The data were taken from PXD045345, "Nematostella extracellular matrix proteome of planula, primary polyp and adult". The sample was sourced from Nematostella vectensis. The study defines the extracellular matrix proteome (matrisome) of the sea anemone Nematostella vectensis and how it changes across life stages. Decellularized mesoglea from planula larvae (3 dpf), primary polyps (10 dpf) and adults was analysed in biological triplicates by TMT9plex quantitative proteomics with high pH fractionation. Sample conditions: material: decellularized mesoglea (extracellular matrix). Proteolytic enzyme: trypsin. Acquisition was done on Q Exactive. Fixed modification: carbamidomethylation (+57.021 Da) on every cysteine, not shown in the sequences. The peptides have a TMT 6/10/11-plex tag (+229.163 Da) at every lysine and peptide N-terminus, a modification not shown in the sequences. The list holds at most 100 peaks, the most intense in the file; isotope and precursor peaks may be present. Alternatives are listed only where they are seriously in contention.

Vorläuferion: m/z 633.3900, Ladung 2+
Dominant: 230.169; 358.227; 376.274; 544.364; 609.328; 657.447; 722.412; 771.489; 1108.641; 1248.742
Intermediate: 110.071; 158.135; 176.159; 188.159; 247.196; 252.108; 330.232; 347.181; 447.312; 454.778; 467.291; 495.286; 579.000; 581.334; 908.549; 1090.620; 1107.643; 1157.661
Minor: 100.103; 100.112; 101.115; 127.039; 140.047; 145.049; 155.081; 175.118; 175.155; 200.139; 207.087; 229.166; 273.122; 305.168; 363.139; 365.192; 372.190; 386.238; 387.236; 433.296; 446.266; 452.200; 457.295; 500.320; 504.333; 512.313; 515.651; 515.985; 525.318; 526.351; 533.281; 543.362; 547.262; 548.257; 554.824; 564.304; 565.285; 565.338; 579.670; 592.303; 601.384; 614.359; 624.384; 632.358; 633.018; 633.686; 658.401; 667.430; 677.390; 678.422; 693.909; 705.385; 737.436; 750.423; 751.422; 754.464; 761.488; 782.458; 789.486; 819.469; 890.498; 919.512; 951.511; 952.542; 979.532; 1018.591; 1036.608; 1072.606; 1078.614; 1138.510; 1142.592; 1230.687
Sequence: QHNLPAK (near certain)
Mods: only the fixed ones
Calculated monoisotopic mass: 1264.7658 Da
Error: -0.2 ppm
Bonds covered: 6 of 6
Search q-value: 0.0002
Organism: Nematostella vectensis
Marked peaks: 110.071 -> imm(H), 230.169 -> cleaved tag, 252.108 -> internal HN, 330.232 -> a1+, 358.227 -> b1+, 365.192 -> internal HNL, 376.274 -> y1+, 446.266 -> y6-NH3++, 447.312 -> y2+, 454.778 -> y6++, 467.291 -> a2+, 495.286 -> b2+, 526.351 -> y3-H2O+, 544.364 -> y3+, 581.334 -> a3+, 592.303 -> b3-NH3+, 609.328 -> b3+, 624.384 -> precursor-H2O++, 657.447 -> y4+, 705.385 -> b4-NH3+, 722.412 -> b4+, 754.464 -> y5-NH3+, 771.489 -> y5+, 819.469 -> b5+, 890.498 -> b6+, 908.549 -> y6+